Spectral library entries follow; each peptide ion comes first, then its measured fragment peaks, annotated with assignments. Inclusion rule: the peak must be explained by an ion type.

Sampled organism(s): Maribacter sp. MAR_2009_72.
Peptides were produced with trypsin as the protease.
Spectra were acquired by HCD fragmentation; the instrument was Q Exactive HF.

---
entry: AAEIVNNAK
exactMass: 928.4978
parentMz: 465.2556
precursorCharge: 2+
moz: [787.4314, 769.4191, 658.3850, 545.3026, 446.2352, 429.2102, 332.1917, 328.1606, 315.1655, 273.1548, 272.1232, 201.0868, 173.0921, 147.1124, 143.0812, 130.0860, 129.1020, 115.0865, 102.0551, 86.0967, 84.0810, 84.0442, 72.0811]
relInt: [19, 5, 43, 65, 43, 5, 10, 6, 4, 10, 37, 14, 10, 16, 100, 11, 30, 74, 19, 14, 49, 4, 44]
label: ["y7", "y7-H2O", "y6", "y5", "y4", "y4-NH3", "y3", "int(VNN)", "y3-NH3", "y5^2+", "b3", "int(AE)", "int(AE-CO)", "y1", "b2", "y1-NH3", "y1-H2O", "a2", "imm(E)", "imm(L/I)", "imm(K-NH3)", "imm(E-H2O)", "imm(V)"]
Assignment confidence: 0.99

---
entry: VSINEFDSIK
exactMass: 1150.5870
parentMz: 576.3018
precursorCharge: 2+
moz: [1052.5210, 965.4904, 852.4072, 738.3652, 609.3235, 462.2497, 347.2287, 187.1078, 159.1128, 147.1128, 130.0863, 129.1022, 120.0808, 86.0968, 84.0812]
relInt: [11, 14, 33, 12, 12, 7, 10, 17, 18, 22, 12, 27, 16, 100, 13]
label: ["y9", "y8", "y7", "y6", "y5", "y4", "y3", "b2", "a2", "y1", "y1-NH3", "y1-H2O", "imm(F)", "imm(L/I)", "imm(K-NH3)"]
Assignment confidence: 0.99

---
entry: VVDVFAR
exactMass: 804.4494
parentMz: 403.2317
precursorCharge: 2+
moz: [706.3795, 607.3170, 492.2913, 393.2245, 376.1969, 362.1699, 314.1702, 229.1293, 215.1018, 199.1436, 175.1187, 171.1488, 158.0920, 120.0807, 72.0811]
relInt: [2, 27, 14, 8, 7, 3, 6, 4, 5, 9, 18, 63, 3, 7, 100]
label: ["y6", "y5", "y4", "y3", "y3-NH3", "int(DVF)", "b3", "y2-NH3", "int(VD)", "b2", "y1", "a2", "y1-NH3", "imm(F)", "imm(V)"]
Assignment confidence: 0.99